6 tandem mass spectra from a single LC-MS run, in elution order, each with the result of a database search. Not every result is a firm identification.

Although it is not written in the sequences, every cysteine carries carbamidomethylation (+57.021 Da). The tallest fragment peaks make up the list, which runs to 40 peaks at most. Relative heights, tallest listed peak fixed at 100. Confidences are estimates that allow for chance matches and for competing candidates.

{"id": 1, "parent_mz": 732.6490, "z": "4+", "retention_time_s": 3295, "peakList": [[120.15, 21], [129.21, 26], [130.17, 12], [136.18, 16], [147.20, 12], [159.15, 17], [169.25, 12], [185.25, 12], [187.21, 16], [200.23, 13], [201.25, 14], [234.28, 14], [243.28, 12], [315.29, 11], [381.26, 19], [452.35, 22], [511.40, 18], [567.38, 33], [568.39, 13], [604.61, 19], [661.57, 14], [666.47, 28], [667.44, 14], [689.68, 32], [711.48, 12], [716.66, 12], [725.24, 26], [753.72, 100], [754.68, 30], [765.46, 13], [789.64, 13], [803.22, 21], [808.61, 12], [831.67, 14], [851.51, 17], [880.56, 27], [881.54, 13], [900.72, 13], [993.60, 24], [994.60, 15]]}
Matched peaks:
b15++ 753.72
y5 567.38
b13++ 689.68
y6 666.47
y8 880.56
y1-H2O 129.21
b14++ 725.24
y9 993.60
y4 452.35
b16++ 803.22
immonium F 120.15
b11++ 604.61
y3 381.26
immonium Y 136.18
y9 iso1 994.60
b17++ 831.67
y6 iso1 667.44
y2 234.28
y8 iso1 881.54
y5 iso1 568.39
y7 765.46
y1 147.20
b2 185.25
Peptide call: LANKPGVHIYNLGAGVGSSVLDVVN(deam)AFSK
Conf.: very strong
Molecular formula: C132H211N35O40 | Calculated mass: 2926.5553 Da | Matched intensity: 68% | Backbone bonds with an ion: 16 of 28 | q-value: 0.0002 | Source protein: UDP-glucose 4-epimerase (galE, A0A6M7H2T2)

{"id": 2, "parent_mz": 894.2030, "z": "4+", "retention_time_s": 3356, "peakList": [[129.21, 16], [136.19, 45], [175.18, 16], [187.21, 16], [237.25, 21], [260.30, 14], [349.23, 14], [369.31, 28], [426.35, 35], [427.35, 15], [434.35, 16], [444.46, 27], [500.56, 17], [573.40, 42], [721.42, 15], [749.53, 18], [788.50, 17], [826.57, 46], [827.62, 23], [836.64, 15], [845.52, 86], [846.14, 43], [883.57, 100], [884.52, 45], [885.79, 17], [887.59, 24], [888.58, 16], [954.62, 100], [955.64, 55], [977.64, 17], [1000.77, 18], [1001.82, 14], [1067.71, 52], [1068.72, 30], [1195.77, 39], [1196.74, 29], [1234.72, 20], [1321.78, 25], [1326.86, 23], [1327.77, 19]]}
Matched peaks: -
Peptide call: no peptide assigned

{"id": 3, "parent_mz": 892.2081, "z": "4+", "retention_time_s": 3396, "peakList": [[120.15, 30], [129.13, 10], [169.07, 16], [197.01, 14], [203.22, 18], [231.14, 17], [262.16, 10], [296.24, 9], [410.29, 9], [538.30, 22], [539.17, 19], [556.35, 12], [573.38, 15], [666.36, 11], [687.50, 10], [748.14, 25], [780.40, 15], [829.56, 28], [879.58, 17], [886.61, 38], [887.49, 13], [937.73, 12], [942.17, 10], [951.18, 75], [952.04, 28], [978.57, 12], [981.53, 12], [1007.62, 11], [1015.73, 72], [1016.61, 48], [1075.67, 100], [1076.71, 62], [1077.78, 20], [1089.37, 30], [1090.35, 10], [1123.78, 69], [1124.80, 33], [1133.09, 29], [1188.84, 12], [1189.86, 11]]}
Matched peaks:
y9 1075.67
b17++ 951.18
b18++ 1015.73
b20-H2O++ 1123.78
y9 iso1 1076.71
b16++ 886.61
immonium F 120.15
b19++ 1089.37
b15++ 829.56
b14++ 748.14
y9++ 538.30
a2 203.22
b2 231.14
y7 879.58
y6 780.40
y10 1188.84
y8 978.57
b9 981.53
y10 iso1 1189.86
y5 666.36
y2 262.16
b17-H2O++ 942.17
y1-H2O 129.13
Peptide call: VMVTSHLGRPTEGEYNEEFSLLPVVNYLKDK at M+1
Conf.: moderate
Other candidates: VMVTSHLGRPTEGEYN(deam)EEFSLLPVVNYLKDK [very weak]
Source protein: Phosphoglycerate kinase (pgk, Q8XD03)

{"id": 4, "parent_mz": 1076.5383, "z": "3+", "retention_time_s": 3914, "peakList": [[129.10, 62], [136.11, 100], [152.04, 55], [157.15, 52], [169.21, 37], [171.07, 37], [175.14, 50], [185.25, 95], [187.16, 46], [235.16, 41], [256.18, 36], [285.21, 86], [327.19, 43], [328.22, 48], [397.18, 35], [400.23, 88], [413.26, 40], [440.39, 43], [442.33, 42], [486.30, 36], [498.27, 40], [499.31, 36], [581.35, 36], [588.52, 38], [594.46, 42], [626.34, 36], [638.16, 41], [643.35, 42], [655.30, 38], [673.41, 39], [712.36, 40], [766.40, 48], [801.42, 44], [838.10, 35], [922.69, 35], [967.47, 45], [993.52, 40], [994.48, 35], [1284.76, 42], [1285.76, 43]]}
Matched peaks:
b3 400.23
b2 285.21
y1-H2O 157.15
y1 175.14
y7++ 328.22
b9 or y10 967.47
y12 iso1 1285.76
y12 1284.76
b7++ 413.26
b13++ 673.41
b11++ 588.52
y7 655.30
b19++ 922.69
Peptide call: FHDIPNTAAHAVAAAADLGVWMVNVHASGGAR at M+1
Conf.: moderate
Other candidates: FHDIPN(deam)TAAHAVAAAADLGVWMVNVHASGGAR [very weak]; FHDIPNTAAHAVAAAADLGVWMVN(deam)VHASGGAR [very weak]
The extra dalton could be deamidation or an isotope peak.
Source protein: Orotidine 5'-phosphate decarboxylase (pyrF, P58640)

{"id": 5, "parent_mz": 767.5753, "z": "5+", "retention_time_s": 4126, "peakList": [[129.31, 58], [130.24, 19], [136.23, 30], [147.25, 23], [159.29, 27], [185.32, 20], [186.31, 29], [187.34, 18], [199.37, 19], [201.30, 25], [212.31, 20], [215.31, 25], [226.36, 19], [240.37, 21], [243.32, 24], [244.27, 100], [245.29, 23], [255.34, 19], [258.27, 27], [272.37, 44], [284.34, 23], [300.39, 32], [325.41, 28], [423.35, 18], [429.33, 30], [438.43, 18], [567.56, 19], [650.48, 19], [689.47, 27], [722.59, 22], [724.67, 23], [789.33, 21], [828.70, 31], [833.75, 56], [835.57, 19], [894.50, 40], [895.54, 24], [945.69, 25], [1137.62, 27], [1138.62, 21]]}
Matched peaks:
y1-H2O 129.31
y13++ 833.75
a2 272.37
b2 300.39
b3 429.33
immonium Y 136.23
immonium W 159.29
y5 689.47
y2-H2O 258.27
b3++ 215.31
y1 147.25
y3++ 212.31
y3 423.35
Peptide call: WLELGLTDEEKQNQLEQLAEQYDELKHEFEK at M+1
Conf.: very weak
Other candidates: WLELGLTDEEKQN(deam)QLEQLAEQYDELKHEFEK [very weak]; WLELGLTDEEKQNQLEQLAEQ(deam)YDELKHEFEK [very weak]; WLELGLTDEEKQ(deam)NQLEQLAEQYDELKHEFEK [very weak]

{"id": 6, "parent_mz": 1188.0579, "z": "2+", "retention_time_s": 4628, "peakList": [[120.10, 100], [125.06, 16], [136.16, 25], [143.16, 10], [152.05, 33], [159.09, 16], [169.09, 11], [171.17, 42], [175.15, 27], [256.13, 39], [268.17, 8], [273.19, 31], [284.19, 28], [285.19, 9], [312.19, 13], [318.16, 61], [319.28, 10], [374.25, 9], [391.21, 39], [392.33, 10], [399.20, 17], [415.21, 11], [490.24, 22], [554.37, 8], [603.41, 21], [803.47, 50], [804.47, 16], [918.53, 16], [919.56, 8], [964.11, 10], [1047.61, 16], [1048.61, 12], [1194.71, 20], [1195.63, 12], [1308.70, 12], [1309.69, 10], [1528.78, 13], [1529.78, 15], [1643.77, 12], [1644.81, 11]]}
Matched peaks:
immonium F 120.10
b3 318.16
y7 803.47
b2 171.17
y3 391.21
y1 175.15
immonium Y 136.16
y4 490.24
y5 603.41
y10 1194.71
y8 918.53
immonium W 159.09
y9 1047.61
y7 iso1 804.47
y13 iso1 1529.78
y13 1528.78
y10 iso1 1195.63
y11 1308.70
y9 iso1 1048.61
y14 1643.77
y14 iso1 1644.81
a2 143.16
y16++ 964.11
y11 iso1 1309.69
y3 iso1 392.33
y3-NH3 374.25
y8 iso1 919.56
Peptide call: VAFMPWN(deam)GYNFEDSILVSER
Conf.: strong
Other candidates: VAFMPWNGYN(deam)FEDSILVSER [very weak]
The site of the modification is ambiguous.
Molecular formula: C109H155N25O33S | Calculated mass: 2374.0940 Da | Matched intensity: 72% | Backbone bonds with an ion: 14 of 19 | Source protein: DNA-directed RNA polymerase subunit beta (rpoB, P0A8V4)

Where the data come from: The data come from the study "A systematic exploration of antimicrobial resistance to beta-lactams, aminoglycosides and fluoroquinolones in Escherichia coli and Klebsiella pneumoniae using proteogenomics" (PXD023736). Material from Escherichia coli was analysed. The sample: material: cell pellet; medium: Mueller-Hinton II broth; time: overnight culture. The protease used was trypsin. Fragmentation by HCD; spectra measured on Orbitrap Fusion Lumos. MS2 resolution: low (0.5 m/z tolerance).